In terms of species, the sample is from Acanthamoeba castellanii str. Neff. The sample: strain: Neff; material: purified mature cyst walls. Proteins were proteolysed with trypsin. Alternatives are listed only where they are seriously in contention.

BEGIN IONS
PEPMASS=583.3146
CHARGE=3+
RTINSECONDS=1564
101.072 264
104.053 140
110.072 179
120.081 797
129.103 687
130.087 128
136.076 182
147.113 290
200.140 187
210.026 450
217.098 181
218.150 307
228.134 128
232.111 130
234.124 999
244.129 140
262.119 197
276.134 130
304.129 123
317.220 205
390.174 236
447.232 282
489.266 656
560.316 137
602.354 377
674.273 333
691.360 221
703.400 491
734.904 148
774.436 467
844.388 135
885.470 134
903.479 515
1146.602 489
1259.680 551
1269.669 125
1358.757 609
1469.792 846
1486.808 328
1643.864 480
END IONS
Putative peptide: NFQVLDKEATLGDVAK [high, 99%]
Formula: C77H126N20O26 | Monoisotopic mass: 1746.9152 Da | Bonds covered: 10 of 15 | Precursor neutral mass: 1746.922 Da | Stretches of unproven order: N1-F2, V4-K7, G12-D13
Labelled peaks: 101.072 imm. Q | 120.081 imm. F | 129.103 y1-H2O | 130.087 y1-NH3 | 147.113 y1 | 200.140 y2-H2O | 218.150 y2 | 228.134 internal-QV | 234.124 a2 | 244.129 internal-DK | 262.119 b2 | 276.134 internal-FQ | 317.220 y3 | 390.174 b3 | 489.266 y5 | 602.354 y6 | 703.400 y7 | 734.904 y14-H2O++ | 774.436 y8 | 885.470 y9-H2O | 903.479 y9 | 1259.680 b11 | 1358.757 y13 | 1469.792 y14-NH3 | 1486.808 y14